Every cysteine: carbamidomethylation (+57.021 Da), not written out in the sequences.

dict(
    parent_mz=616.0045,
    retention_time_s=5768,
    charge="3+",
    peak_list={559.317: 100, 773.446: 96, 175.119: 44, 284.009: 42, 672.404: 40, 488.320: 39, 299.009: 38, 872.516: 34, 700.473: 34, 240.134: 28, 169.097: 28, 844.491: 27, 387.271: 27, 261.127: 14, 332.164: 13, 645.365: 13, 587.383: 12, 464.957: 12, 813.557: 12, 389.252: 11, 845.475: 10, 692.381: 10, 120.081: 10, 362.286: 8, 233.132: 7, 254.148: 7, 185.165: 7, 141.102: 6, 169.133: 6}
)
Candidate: M(+15.99)LASLIEEAVTIGDLVR
Chance of being right: 0.99
Modifications: oxidation on M1; Molecular formula: C80H140N20O27S; Monoisotopic mass: 1844.9918 Da; Matched intensity: 53%; Bonds covered: 9 of 16; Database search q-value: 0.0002; Source protein: Trk system potassium uptake protein TrkA (trkA, P9WFZ3); Residues the ladder does not order: M1-L2, S4-I6, E7-A9, G13-D14, L15-V16
Explained peaks: 175.12 -> y1, 387.27 -> y3, 559.32 -> y5, 672.40 -> y6, 773.45 -> y7, 872.52 -> y8, 261.13 -> b2, 332.16 -> b3, 645.37 -> b6, 233.13 -> a2

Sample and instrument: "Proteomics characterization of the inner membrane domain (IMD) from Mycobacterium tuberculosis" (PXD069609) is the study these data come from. The sample analysed here came from Mycobacterium tuberculosis TBR27. The sample: material: inner membrane domain fraction; medium: Middlebrook 7H9 with OADC. Enzymatic digestion was performed using trypsin. Which instrument? Q Exactive.